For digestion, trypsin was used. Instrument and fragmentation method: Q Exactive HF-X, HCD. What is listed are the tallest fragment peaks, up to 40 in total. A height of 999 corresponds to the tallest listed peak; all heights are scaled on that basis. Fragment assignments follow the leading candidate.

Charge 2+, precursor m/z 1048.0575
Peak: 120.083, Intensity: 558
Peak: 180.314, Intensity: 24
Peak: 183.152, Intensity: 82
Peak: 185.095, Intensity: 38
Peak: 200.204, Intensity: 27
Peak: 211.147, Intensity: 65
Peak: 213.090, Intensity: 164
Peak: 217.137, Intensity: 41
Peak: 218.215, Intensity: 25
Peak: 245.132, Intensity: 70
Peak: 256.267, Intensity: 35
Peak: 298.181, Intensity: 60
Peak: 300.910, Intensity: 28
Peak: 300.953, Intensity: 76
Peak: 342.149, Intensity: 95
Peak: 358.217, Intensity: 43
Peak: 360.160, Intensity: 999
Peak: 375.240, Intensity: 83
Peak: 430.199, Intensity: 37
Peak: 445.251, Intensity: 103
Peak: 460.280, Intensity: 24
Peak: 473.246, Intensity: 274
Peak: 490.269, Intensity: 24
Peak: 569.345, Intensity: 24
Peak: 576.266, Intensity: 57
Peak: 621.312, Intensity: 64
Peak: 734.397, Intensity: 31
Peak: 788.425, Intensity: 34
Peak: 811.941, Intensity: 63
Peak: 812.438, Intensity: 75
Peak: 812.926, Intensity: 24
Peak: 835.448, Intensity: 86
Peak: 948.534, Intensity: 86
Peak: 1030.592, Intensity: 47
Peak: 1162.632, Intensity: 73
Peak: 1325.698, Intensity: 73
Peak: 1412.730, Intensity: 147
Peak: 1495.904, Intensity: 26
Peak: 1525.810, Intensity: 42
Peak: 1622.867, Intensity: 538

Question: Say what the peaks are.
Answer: 375.240 -> y3 +TVR; 490.269 -> y4 +D; 621.312 -> y5 +M; 734.397 -> y6 +I; 835.448 -> y7 +T; 948.534 -> y8 +L; 1162.632 -> y10 +DV; 1325.698 -> y11 +Y; 1412.730 -> y12 +S; 1525.810 -> y13 +L; 1622.867 -> y14 +P; 811.941 -> y14++; 213.090 -> b2 +DP; 360.160 -> b3 +F; 473.246 -> b4 +L; 358.217 -> y3-NH3; 342.149 -> b3-H2O; 185.095 -> a2; 445.251 -> a4; 183.152 -> LP-CO internal; 211.147 -> LP internal; 217.137 -> PF-CO internal; 245.132 -> PF internal; 298.181 -> PLS internal; 120.083 -> imm(F); 812.438 -> y14++ iso1

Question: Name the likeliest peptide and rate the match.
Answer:
1. DPFLPLSYDVLTIMDTVR [99%]

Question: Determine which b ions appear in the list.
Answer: b2, b3 and b4.

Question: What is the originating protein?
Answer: Gfo/Idh/MocA family oxidoreductase (MX635_03540, A0AAW8RAC1, Carnobacterium divergens), residues 295 to 312 (not unique: other genes encoding it, 1).

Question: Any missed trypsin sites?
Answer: No, none.